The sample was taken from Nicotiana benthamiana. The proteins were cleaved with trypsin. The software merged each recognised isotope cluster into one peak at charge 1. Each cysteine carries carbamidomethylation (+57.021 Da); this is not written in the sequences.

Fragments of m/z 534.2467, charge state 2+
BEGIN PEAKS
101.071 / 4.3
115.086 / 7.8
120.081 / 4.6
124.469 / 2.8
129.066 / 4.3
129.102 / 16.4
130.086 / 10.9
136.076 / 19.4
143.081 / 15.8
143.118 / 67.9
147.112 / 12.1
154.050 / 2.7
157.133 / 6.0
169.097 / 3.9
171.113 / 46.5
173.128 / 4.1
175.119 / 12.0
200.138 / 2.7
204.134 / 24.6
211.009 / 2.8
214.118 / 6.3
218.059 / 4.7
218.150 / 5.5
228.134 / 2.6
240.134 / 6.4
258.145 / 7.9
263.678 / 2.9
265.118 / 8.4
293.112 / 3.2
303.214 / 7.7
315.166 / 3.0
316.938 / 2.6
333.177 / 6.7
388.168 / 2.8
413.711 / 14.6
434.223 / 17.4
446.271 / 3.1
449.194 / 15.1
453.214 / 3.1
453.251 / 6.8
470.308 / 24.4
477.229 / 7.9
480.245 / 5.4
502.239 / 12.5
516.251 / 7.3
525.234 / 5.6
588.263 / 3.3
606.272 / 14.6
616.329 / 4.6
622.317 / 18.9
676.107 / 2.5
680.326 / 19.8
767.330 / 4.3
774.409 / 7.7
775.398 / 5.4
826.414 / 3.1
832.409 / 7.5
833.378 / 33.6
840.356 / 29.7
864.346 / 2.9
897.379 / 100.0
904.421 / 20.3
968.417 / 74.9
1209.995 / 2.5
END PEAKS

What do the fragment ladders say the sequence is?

The precursor's neutral mass is 1066.479 Da, given m/z 534.2467 and charge 2+.

In the y series, reading runs from the C-terminus and begins at water plus a proton (19.018):
y1 147.112: +128.094 = K
y2 204.134: +57.022 = G
y3 333.177: +129.043 = E
y4 434.223: +101.046 = T
y6 680.326: +246.103 = a gap (could be M(+15.99) + V, in either order)
y7 840.356: +160.030 = C(+57.02)
y8 897.379: +57.023 = G
y9 968.417: +71.038 = A
Step from the last y ion to MH+: 99.07 = V

b ladder (N-terminus first), start = proton (1.007):
b2 171.113: +170.106 = a gap (could be A + V, or G + L/I, in either order)
b3 228.134: +57.021 = G
b4 388.168: +160.034 = C(+57.02)

Result: VAGC<gap 246.103>TEGK, incomplete where a mass is shown.

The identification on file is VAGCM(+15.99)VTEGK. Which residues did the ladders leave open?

246.103 Da is M(+15.99)V, whose residues add up to 246.104.
Calculated mass 1066.479 Da; observed 1066.479 Da.

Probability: 99%
Ion assignments:
m/z 897.38: y(8)
m/z 968.42: y(9)
m/z 143.12: a(2)
m/z 171.11: b(2)
m/z 833.38: y(8)-CH4SO
m/z 840.36: y(7)
m/z 204.13: y(2)
m/z 904.42: y(9)-CH4SO
m/z 680.33: y(6)
m/z 434.22: y(4)
m/z 129.10: y(1)-H2O
m/z 449.19: y(8)++
m/z 147.11: y(1)
m/z 130.09: y(1)-NH3
m/z 258.15: y(5)-H2O++
m/z 333.18: y(3)
m/z 525.23: prec-H2O++
m/z 218.06: internal GC
m/z 616.33: y(6)-CH4SO
m/z 129.07: internal AG
m/z 101.07: internal AG-CO
m/z 315.17: y(3)-H2O
m/z 388.17: b(4)
m/z 200.14: a(3)
m/z 228.13: b(3)